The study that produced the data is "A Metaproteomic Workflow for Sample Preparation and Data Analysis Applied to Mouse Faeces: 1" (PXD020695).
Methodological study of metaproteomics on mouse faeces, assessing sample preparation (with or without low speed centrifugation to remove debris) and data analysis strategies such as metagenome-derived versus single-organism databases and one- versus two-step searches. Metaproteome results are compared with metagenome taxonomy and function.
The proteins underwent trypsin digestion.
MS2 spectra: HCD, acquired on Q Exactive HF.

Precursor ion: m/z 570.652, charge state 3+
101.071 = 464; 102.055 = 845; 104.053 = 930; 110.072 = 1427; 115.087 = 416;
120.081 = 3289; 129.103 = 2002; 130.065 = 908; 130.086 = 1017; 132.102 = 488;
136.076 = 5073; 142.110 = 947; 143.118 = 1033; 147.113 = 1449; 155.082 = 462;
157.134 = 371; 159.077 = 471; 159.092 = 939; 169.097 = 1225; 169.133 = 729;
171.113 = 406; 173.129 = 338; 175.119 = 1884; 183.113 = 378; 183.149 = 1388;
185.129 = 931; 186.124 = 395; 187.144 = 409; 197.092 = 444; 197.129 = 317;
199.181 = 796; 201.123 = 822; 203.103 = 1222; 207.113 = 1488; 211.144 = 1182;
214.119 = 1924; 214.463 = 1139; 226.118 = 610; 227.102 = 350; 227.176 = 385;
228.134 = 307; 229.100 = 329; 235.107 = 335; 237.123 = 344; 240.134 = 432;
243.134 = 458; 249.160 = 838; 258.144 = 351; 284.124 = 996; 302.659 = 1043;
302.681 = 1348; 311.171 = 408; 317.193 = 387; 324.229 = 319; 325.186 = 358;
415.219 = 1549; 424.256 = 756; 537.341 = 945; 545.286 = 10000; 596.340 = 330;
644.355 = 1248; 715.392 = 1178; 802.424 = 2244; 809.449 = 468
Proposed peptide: VNPLIGSAGVSAVPMAAR
Confidence in the match: secure
Other possibilities: none close
Mods: none; Chemical formula: C74H128N22O22S; Explained intensity: 37%; Bond coverage: 11 of 17; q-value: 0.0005; Observed mass: 1708.934 Da; Residues whose order the peaks leave open: V1-N2, G6-G9, P14-M15
Ion assignments: 104.05 is imm(M); 175.12 is y1; 186.12 is a2; 197.09 is b2-NH3; 214.12 is b2; 228.13 is int AGV; 240.13 is int IGS-H2O; 258.14 is int IGS; 311.17 is b3; 317.19 is y3; 324.23 is int PLI; 325.19 is int NPL; 424.26 is b4; 537.34 is b5; 545.29 is y5; 644.36 is y6; 715.39 is y7; 802.42 is y8; 809.45 is b9